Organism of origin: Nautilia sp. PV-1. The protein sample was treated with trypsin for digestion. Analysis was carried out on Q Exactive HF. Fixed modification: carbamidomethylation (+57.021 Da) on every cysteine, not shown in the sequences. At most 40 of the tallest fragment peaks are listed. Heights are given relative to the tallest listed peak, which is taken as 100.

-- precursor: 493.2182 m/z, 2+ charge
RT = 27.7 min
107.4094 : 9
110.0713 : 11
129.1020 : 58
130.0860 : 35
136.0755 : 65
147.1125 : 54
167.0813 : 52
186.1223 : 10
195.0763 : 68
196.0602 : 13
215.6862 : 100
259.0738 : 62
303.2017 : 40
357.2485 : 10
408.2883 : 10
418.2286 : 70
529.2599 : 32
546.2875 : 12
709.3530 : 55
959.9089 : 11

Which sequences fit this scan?
EM(ox)YQDGVK, 99%

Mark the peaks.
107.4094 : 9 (unknown)
110.0713 : 11 (unknown)
129.1020 : 58 (y1-H2O)
130.0860 : 35 (y1-NH3)
136.0755 : 65 (imm. Y)
147.1125 : 54 (y1)
167.0813 : 52 (unknown)
186.1223 : 10 (unknown)
195.0763 : 68 (unknown)
196.0602 : 13 (unknown)
215.6862 : 100 (unknown)
259.0738 : 62 (b2-H2O)
303.2017 : 40 (y3)
357.2485 : 10 (unknown)
408.2883 : 10 (unknown)
418.2286 : 70 (y4)
529.2599 : 32 (y5-NH3)
546.2875 : 12 (y5)
709.3530 : 55 (y6)
959.9089 : 11 (unknown)

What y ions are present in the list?
y1, y3, y4, y5 and y6.